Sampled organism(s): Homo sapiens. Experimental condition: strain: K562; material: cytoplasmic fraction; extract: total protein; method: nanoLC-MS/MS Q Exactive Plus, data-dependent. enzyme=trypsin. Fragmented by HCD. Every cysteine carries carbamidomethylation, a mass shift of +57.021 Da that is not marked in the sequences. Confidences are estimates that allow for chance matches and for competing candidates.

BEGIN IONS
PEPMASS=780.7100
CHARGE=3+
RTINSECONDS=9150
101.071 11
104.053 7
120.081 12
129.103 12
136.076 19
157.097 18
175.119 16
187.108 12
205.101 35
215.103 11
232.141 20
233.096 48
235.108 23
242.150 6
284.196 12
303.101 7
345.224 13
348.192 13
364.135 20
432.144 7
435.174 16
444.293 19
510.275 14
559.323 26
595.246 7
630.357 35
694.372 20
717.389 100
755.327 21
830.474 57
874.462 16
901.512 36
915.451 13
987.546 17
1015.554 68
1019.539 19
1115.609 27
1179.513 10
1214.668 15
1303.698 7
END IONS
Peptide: TMMACGGSIQTSVNALSADVLGR at M+1
Probability correct: 90%
Modifications: only the fixed ones
Monoisotopic mass: 2338.1079 Da
Bonds covered: 13 of 22
Protein: T-complex protein 1 subunit eta (CCT7, Q99832)
Residues: 322-344
Ions assigned:
175.12,y1
232.14,y2
345.22,y3
444.29,y4
559.32,y5
630.36,y6
717.39,y7
830.47,y8
901.51,y9
1015.55,y10
233.10,b2
364.14,b3
435.17,b4
205.10,a2
187.11,int SV
215.10,int DV
242.15,int IQ
101.07,imm. Q
104.05,imm. M